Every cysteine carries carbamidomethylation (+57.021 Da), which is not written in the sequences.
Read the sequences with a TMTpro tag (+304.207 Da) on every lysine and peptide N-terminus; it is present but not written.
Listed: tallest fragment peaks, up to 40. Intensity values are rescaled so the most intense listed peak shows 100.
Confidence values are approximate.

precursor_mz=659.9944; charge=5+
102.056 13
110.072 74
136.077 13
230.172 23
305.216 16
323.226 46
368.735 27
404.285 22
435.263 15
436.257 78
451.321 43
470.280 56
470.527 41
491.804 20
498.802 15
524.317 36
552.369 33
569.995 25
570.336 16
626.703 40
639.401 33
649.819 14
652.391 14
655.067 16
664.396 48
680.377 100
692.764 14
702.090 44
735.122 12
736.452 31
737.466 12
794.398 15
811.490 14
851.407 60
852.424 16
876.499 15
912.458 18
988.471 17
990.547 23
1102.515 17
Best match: VPRPDGKPDHLGLLVLDEPSTK
Match probability: 0.99
Modifications: only the fixed ones | Chemical formula: C130[13C]21H250N32[15N]6O42 | Calculated monoisotopic mass: 3294.9121 Da | Explained intensity: 44% | Cleavages seen: 12 of 21 | Protein's organism: Mus musculus | Precursor neutral mass: 3294.936 Da | Residues the ladder does not order: P2-D5, G6-D9, L11-G12, L16-E18
Identified fragments: {"y1+": 451.32, "y2+": 552.37, "y3+": 639.40, "y4+": 736.45, "y4++": 368.74, "b1+": 404.29, "b5++": 435.26, "b9+++": 524.32, "b10+++": 570.00, "b12+++": 626.70, "b13+++": 664.40, "b14+++": 702.09, "b15+++": 735.12, "b4-NH3+": 737.47, "immonium E": 102.06, "immonium H": 110.07, "tag ion": 305.22}

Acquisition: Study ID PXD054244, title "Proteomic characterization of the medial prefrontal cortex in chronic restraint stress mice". Sample: Mus musculus. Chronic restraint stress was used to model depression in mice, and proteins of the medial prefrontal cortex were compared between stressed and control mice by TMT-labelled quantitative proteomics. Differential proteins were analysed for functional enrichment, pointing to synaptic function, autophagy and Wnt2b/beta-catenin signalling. Sample conditions: material: medial prefrontal cortex. enzyme=trypsin. Data acquired on Orbitrap Fusion Lumos.